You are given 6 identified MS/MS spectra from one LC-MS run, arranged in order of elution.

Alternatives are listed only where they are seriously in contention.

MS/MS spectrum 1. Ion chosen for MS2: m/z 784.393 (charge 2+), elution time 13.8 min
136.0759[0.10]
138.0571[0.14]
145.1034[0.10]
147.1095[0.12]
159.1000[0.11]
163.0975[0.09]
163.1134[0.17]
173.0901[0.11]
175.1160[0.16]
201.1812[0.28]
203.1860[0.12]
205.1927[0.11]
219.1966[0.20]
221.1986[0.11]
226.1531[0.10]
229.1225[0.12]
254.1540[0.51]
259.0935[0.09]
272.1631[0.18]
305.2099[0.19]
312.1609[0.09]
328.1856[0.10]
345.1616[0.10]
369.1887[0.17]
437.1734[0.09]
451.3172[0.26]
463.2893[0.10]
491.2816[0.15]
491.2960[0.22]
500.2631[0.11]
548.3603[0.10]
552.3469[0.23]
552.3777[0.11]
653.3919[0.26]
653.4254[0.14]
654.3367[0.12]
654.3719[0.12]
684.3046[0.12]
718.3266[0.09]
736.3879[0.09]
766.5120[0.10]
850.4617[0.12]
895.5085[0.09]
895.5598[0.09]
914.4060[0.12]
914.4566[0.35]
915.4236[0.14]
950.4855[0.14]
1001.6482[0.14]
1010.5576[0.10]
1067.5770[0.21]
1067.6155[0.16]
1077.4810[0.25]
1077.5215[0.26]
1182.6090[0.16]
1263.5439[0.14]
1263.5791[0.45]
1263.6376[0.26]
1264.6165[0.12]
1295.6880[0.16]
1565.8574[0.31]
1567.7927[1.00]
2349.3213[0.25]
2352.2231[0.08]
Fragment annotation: 175.1160 = y(1); 718.3266 = y(5); 914.4566 = y(7); 1077.5215 = y(8); 491.2960 = b(1); 850.4617 = b(4); 1264.6165 = b(7); 463.2893 = a(1); 1567.7927 = precursor; 136.0759 = imm(Y); 305.2099 = whole tag
Top candidate: [+304.2054]-WYPVHNYER (very likely)
Theoretical neutral mass: 1566.7886 Da; Residues whose order the peaks leave open: P3-V4, H5-Y7

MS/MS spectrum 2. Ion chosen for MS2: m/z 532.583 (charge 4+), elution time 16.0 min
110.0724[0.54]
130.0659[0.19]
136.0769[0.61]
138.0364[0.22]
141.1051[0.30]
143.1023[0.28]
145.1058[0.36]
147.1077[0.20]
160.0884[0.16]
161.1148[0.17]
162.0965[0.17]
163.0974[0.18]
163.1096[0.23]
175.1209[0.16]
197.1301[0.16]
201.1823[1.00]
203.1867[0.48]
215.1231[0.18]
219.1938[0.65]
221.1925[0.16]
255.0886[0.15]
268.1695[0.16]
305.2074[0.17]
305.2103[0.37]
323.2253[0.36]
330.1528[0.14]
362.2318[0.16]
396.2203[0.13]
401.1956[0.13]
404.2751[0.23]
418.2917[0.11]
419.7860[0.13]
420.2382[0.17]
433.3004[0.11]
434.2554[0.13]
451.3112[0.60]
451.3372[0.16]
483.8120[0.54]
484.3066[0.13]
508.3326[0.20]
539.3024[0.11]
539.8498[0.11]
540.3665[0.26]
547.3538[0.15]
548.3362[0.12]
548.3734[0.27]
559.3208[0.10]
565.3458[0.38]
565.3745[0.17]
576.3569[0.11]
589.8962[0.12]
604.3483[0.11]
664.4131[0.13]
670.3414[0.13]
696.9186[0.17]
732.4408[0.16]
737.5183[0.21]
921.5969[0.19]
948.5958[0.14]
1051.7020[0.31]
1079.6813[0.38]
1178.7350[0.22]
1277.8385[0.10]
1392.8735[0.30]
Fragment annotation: 451.3112 = y(1); 737.5183 = b(1); 419.7860 = b(2)²⁺; 483.8120 = b(3)²⁺; 589.8962 = b(5)²⁺; 1277.8385 = b(6); 1392.8735 = b(7); 547.3538 = y(2)-H2O; 548.3362 = y(2)-NH3; 948.5958 = b(3)-H2O
Top candidate: [+304.2054]-K[+304.2054]TQLVVDAVNK[+304.2054] (very likely)
Theoretical neutral mass: 2126.3191 Da; Residues whose order the peaks leave open: L4-V5, A8-N10

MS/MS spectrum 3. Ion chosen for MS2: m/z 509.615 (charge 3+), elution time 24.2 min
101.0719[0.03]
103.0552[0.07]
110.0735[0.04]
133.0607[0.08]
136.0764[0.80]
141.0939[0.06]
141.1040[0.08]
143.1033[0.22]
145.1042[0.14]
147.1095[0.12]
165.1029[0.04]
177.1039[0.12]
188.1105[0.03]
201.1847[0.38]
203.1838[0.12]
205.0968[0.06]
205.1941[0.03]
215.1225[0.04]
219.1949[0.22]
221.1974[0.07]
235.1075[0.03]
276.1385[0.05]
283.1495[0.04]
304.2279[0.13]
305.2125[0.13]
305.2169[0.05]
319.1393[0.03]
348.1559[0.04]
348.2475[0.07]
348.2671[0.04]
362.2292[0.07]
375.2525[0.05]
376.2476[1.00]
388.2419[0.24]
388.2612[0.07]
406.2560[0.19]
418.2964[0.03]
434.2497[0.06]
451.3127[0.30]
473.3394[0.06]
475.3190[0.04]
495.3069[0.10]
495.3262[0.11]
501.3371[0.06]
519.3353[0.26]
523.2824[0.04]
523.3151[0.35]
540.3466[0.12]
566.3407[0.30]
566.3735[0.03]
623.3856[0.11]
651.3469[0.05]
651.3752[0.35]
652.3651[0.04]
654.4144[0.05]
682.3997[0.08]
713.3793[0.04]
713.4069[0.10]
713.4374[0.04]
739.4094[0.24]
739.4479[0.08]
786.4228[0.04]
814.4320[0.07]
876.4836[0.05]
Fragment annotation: 451.3127 = y(1); 566.3407 = y(2); 713.4069 = y(3); 876.4836 = y(4); 376.2476 = b(1); 523.3151 = b(2); 651.3752 = b(3); 814.4320 = b(4); 348.2475 = a(1); 495.3262 = a(2); 623.3856 = a(3); 136.0764 = imm(Y); 305.2125 = whole tag
Top candidate: [+304.2054]-AFQYFDK[+304.2054] (near certain)
Theoretical neutral mass: 1525.8390 Da; Residues whose order the peaks leave open: none

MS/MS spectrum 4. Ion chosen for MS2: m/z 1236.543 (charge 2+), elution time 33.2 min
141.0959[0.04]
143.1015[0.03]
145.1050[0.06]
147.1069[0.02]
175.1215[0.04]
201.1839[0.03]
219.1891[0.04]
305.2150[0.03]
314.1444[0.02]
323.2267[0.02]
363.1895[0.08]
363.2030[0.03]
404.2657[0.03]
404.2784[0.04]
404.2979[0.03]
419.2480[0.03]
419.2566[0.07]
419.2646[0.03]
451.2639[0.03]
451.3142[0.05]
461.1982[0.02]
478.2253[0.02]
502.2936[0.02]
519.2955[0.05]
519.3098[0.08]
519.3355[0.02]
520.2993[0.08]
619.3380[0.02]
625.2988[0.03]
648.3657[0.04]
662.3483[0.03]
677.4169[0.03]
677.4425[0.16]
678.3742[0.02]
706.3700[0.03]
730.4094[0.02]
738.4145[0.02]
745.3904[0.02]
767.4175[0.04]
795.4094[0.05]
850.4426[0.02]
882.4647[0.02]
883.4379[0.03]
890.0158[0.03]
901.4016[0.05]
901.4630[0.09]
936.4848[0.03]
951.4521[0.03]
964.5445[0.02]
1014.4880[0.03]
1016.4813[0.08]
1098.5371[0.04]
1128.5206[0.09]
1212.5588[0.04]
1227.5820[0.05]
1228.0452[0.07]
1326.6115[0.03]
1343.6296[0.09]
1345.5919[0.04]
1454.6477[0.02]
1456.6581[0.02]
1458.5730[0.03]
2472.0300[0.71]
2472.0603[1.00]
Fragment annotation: 175.1215 = y(1); 363.2030 = y(3); 478.2253 = y(4); 625.2988 = y(5); 901.4630 = y(7); 1016.4813 = y(8); 404.2784 = b(1); 519.3098 = b(2); 648.3657 = b(3); 795.4094 = b(4); 882.4647 = b(5); 1098.5371 = b(7); 1212.5588 = b(8); 1456.6581 = b(10); 461.1982 = y(4)-NH3; 883.4379 = y(7)-H2O; 1227.5820 = precursor-H2O²⁺; 1228.0452 = precursor-NH3²⁺; 305.2150 = whole tag
Top candidate: [+304.2054]-VDEFSSENEDDYIFDSTR (very likely)
Theoretical neutral mass: 2471.0919 Da; Residues whose order the peaks leave open: S6-E7, E9-D10, Y12-I13, S16-T17

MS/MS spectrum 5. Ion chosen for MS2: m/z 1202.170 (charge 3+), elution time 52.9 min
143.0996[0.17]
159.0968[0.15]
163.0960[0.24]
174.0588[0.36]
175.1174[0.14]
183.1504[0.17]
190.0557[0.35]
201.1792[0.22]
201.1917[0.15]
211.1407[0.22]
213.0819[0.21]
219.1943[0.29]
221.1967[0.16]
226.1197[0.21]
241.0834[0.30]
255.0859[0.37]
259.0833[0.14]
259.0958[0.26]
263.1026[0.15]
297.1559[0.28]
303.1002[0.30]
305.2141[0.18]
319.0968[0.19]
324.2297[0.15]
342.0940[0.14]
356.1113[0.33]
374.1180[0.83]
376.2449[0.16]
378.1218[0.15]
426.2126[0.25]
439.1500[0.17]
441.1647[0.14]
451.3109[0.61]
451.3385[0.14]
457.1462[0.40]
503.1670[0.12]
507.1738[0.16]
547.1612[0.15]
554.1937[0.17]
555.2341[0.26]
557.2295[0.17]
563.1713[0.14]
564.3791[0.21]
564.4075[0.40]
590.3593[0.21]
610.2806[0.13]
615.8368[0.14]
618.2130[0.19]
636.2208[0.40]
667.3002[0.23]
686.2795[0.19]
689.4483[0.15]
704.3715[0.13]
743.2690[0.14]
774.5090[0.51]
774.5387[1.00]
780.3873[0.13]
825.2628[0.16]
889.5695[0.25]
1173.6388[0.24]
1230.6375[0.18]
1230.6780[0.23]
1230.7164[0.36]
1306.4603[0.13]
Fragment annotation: 451.3109 = y(1); 564.4075 = y(2); 774.5387 = y(4); 889.5695 = y(5); 1230.6780 = y(8); 615.8368 = y(8)²⁺; 190.0557 = b(1); 319.0968 = b(2); 563.1713 = b(4); 825.2628 = b(6); 297.1559 = int. PQA; 324.2297 = int. PIL; 356.1113 = int. EED-H2O; 374.1180 = int. EED; 507.1738 = int. EDFD; 667.3002 = int. PDEDPI; 686.2795 = int. PQAEEM; 305.2141 = whole tag
Top candidate: [+42.0106]-M[+15.9949]EEDFDMPQAEEMNEDFDLPDEDPILK[+304.2054] (very likely)
Theoretical neutral mass: 3603.5410 Da; Residues whose order the peaks leave open: E3-D4, F5-D6, M7-L19, P20-E22, P24-I25

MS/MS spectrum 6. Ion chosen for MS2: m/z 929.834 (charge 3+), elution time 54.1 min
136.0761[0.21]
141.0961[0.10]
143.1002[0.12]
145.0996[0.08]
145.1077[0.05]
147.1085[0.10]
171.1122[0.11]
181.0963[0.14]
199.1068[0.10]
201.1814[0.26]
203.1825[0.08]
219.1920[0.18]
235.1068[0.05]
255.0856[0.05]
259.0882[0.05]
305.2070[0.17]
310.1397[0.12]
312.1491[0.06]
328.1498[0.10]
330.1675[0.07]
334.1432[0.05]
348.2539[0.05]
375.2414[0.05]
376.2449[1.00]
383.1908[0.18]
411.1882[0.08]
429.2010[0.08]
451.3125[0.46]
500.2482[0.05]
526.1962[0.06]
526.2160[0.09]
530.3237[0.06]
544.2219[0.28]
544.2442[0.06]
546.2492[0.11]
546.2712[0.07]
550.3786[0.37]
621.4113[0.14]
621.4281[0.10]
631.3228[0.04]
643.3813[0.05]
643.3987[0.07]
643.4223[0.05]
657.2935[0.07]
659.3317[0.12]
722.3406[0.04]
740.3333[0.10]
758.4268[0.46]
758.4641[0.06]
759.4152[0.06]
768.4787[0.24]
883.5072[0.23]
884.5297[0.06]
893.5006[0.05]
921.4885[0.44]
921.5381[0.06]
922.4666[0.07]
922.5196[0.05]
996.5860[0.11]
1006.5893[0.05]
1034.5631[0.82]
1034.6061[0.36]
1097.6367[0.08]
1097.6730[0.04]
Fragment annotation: 451.3125 = y(1); 550.3786 = y(2); 621.4113 = y(3); 768.4787 = y(4); 883.5072 = y(5); 996.5860 = y(6); 1097.6367 = y(7); 376.2449 = b(1); 530.3237 = b(3); 643.3987 = b(4); 758.4268 = b(5); 921.4885 = b(6); 1034.5631 = b(7); 348.2539 = a(1); 171.1122 = int. GL; 181.0963 = int. PT-H2O; 199.1068 = int. PT; 383.1908 = int. PGLD; 544.2219 = int. PTETD; 546.2492 = int. PGLDY; 659.3317 = int. PGLDYI; 136.0761 = imm(Y); 305.2070 = whole tag
Top candidate: [+304.2054]-APGLDYIPTETDLTIDFAVK[+304.2054] (near certain)
Theoretical neutral mass: 2786.5203 Da; Residues whose order the peaks leave open: P2-G3, P8-L13

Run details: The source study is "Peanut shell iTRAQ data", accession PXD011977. Sample source (organism): Arachis hypogaea. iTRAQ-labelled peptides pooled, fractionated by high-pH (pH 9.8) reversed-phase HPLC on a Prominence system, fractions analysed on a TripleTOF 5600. The sample: run type: fraction series; material: shell; extract: high-pH reversed-phase peptide fraction; itraq channels: mixed treatment conditions. Protein cleavage by trypsin. The instrument used was TripleTOF 5600.